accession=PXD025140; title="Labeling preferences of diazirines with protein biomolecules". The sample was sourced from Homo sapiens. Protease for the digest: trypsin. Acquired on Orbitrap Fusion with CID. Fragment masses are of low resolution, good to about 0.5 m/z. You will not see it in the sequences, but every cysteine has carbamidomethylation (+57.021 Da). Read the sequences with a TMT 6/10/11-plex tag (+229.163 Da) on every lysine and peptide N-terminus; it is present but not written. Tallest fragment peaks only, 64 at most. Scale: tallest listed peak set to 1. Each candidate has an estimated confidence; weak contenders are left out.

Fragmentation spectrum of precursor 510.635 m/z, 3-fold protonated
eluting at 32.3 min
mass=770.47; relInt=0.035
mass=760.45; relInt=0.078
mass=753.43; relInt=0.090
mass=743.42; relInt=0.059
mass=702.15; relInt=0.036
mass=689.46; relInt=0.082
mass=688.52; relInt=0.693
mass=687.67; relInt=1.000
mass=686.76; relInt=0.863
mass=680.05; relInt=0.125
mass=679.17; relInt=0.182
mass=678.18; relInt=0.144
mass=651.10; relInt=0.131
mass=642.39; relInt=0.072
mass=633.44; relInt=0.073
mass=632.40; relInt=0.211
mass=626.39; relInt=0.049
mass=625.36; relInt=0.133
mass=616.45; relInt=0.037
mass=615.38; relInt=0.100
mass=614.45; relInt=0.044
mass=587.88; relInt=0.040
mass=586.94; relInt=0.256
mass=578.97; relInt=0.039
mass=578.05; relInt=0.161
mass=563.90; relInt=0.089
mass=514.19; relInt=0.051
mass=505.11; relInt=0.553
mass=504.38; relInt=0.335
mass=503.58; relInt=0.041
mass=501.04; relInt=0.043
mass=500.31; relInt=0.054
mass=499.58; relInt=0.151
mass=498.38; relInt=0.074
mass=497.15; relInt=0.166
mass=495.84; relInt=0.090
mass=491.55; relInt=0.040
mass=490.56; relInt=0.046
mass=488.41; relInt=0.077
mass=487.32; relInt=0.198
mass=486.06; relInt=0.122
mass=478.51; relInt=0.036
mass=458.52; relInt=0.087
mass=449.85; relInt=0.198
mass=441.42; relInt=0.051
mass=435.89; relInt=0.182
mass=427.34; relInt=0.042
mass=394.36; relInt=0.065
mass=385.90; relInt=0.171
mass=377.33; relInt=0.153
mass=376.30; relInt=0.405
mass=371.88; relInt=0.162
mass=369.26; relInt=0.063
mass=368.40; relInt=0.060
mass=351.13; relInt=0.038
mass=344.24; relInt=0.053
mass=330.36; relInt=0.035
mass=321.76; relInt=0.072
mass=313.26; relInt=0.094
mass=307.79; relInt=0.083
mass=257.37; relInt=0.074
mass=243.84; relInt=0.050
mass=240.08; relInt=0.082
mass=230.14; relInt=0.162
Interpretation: RQQQQQQK (confidence 99%)
Chemical formula: C58[13C]8H114N20[15N]2O19
Monoisotopic mass: 1528.8840 Da
Protein match: Heterogeneous nuclear ribonucleoprotein D-like (HNRNPDL, O14979)
Position in protein: 315-322
Residues the ladder does not order: R1-Q3
Assigned peaks:
mass=770.47; relInt=0.035; ann=b4
mass=760.45; relInt=0.078; ann=y4
mass=753.43; relInt=0.090; ann=n/a
mass=743.42; relInt=0.059; ann=n/a
mass=702.15; relInt=0.036; ann=n/a
mass=689.46; relInt=0.082; ann=n/a
mass=688.52; relInt=0.693; ann=n/a
mass=687.67; relInt=1.000; ann=n/a
mass=686.76; relInt=0.863; ann=n/a
mass=680.05; relInt=0.125; ann=n/a
mass=679.17; relInt=0.182; ann=n/a
mass=678.18; relInt=0.144; ann=n/a
mass=651.10; relInt=0.131; ann=n/a
mass=642.39; relInt=0.072; ann=b3
mass=633.44; relInt=0.073; ann=y3 iso1
mass=632.40; relInt=0.211; ann=y3
mass=626.39; relInt=0.049; ann=b3-NH3 iso1
mass=625.36; relInt=0.133; ann=b3-NH3
mass=616.45; relInt=0.037; ann=y3-NH3 iso1
mass=615.38; relInt=0.100; ann=y3-NH3
mass=614.45; relInt=0.044; ann=n/a
mass=587.88; relInt=0.040; ann=n/a
mass=586.94; relInt=0.256; ann=n/a
mass=578.97; relInt=0.039; ann=n/a
mass=578.05; relInt=0.161; ann=b7++
mass=563.90; relInt=0.089; ann=n/a
mass=514.19; relInt=0.051; ann=n/a
mass=505.11; relInt=0.553; ann=n/a
mass=504.38; relInt=0.335; ann=y2
mass=503.58; relInt=0.041; ann=n/a
mass=501.04; relInt=0.043; ann=n/a
mass=500.31; relInt=0.054; ann=n/a
mass=499.58; relInt=0.151; ann=n/a
mass=498.38; relInt=0.074; ann=n/a
mass=497.15; relInt=0.166; ann=n/a
mass=495.84; relInt=0.090; ann=n/a
mass=491.55; relInt=0.040; ann=n/a
mass=490.56; relInt=0.046; ann=n/a
mass=488.41; relInt=0.077; ann=y2-NH3 iso1
mass=487.32; relInt=0.198; ann=y2-NH3
mass=486.06; relInt=0.122; ann=n/a
mass=478.51; relInt=0.036; ann=n/a
mass=458.52; relInt=0.087; ann=n/a
mass=449.85; relInt=0.198; ann=b5++
mass=441.42; relInt=0.051; ann=n/a
mass=435.89; relInt=0.182; ann=n/a
mass=427.34; relInt=0.042; ann=n/a
mass=394.36; relInt=0.065; ann=n/a
mass=385.90; relInt=0.171; ann=b4++
mass=377.33; relInt=0.153; ann=n/a
mass=376.30; relInt=0.405; ann=y1
mass=371.88; relInt=0.162; ann=n/a
mass=369.26; relInt=0.063; ann=n/a
mass=368.40; relInt=0.060; ann=n/a
mass=351.13; relInt=0.038; ann=n/a
mass=344.24; relInt=0.053; ann=n/a
mass=330.36; relInt=0.035; ann=n/a
mass=321.76; relInt=0.072; ann=n/a
mass=313.26; relInt=0.094; ann=n/a
mass=307.79; relInt=0.083; ann=n/a
mass=257.37; relInt=0.074; ann=n/a
mass=243.84; relInt=0.050; ann=n/a
mass=240.08; relInt=0.082; ann=n/a
mass=230.14; relInt=0.162; ann=n/a